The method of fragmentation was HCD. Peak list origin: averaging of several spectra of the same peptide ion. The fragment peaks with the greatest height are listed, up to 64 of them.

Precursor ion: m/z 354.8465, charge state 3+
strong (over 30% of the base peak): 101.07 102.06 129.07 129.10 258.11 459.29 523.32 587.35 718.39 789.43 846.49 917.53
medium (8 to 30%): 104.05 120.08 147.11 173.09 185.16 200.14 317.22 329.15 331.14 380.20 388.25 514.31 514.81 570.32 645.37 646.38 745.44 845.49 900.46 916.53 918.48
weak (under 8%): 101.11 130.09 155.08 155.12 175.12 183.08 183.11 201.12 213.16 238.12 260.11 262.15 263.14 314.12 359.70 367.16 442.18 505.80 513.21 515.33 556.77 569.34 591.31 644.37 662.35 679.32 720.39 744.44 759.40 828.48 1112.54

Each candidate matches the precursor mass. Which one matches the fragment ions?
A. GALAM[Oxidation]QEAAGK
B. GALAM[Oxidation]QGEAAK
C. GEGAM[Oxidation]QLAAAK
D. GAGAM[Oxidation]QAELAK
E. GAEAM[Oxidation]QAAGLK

Pick E, GAEAM[Oxidation]QAAGLK.

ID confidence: 99%
Peak identities:
mz,ion
101.07,a2
101.11,imm. K
102.06,imm. E
104.05,imm. M
129.07,b2
129.10,y1-H2O
130.09,y1-NH3
147.11,y1
258.11,b3
317.22,y3
329.15,b4
388.25,y4
459.29,y5
570.32,y6-NH3
587.35,y6